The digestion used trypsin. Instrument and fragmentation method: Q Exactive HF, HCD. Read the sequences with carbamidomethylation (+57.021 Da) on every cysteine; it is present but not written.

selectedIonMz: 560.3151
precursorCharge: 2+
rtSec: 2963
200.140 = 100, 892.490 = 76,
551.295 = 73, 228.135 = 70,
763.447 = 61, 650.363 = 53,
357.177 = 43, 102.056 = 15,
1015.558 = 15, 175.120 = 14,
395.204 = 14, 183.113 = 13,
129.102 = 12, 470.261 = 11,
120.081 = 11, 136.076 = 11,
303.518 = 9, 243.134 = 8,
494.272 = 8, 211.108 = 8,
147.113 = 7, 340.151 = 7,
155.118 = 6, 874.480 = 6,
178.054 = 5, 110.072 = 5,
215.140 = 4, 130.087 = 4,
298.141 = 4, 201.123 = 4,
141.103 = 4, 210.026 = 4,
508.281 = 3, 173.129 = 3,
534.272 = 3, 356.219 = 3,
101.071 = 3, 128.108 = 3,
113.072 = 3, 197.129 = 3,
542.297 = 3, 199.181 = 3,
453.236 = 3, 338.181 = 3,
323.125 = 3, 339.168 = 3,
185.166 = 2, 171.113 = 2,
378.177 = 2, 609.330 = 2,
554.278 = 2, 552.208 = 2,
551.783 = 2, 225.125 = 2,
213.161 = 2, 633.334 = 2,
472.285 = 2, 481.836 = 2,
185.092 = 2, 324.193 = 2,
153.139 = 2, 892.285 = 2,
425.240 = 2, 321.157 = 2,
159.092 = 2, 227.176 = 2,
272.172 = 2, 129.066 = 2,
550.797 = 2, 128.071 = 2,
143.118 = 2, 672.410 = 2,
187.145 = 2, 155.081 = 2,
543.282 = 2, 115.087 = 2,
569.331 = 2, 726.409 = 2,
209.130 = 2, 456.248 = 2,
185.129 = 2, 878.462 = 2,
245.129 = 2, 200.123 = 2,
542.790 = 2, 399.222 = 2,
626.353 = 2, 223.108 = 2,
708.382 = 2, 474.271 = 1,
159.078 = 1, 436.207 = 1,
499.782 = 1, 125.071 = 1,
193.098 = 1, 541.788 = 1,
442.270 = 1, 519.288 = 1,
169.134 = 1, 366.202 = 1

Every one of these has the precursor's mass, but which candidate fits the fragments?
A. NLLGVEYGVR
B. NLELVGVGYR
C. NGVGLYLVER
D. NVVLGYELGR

Pick B, NLELVGVGYR.

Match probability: 0.99
Assignments:
102.056 imm(E)
136.076 imm(Y)
175.120 y1
185.166 internal LV-28
200.140 a2
211.108 b2-17
213.161 internal LV
215.140 internal LE-28
225.125 internal LE-18
228.135 b2
243.134 internal LE
321.157 y2-17
338.181 y2
339.168 b3-18
340.151 b3-17
356.219 internal LEL
357.177 b3
378.177 y3-17
395.204 y3
399.222 internal ELVG
442.270 a4
453.236 b4-17
470.261 b4
494.272 y4
534.272 y5-17
551.295 y5
569.331 b5
609.330 b6-17
626.353 b6
633.334 y6-17
650.363 y6
763.447 y7
874.480 y8-18
892.490 y8